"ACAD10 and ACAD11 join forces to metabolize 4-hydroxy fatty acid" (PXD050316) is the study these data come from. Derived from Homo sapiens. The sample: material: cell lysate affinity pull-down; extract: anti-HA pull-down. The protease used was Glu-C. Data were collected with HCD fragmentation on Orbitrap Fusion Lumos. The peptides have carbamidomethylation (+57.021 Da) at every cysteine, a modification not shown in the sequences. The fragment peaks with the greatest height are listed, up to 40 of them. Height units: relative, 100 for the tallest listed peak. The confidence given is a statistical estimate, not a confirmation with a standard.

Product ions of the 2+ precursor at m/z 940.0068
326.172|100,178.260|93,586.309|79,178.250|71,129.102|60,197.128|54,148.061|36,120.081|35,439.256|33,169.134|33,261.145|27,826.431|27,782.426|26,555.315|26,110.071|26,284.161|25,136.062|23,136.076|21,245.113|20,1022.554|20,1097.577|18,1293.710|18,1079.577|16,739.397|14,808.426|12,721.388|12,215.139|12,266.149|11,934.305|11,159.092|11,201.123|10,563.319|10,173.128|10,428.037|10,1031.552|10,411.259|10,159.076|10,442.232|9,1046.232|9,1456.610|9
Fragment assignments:
148.061: y1
261.145: y2
586.309: y5
782.426: y7
159.076: b2
555.315: b6
739.397: b8
1097.577: b12
1293.710: b14
721.388: b8-H2O
1079.577: b12-H2O
266.149: int. PVS-H2O
284.161: int. PVS
326.172: int. PVE
439.256: int. PVEI
Interpretation: SALPVSPSISSAPVPVEIE (probable)
Mods: none
Calculated monoisotopic mass: 1877.9986 Da
Precursor error: +0.2 ppm
Bonds covered: 7 of 18
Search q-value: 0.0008
From protein: Band 4.1-like protein 5 (EPB41L5, Q9HCM4)
Position in protein: 413-431
Species: Homo sapiens
Neutral mass: 1877.999 Da
Order not fixed by the main ion series: S1-A2, L3-S6, P7-S8, I9-A12, P13-V14, P15-E17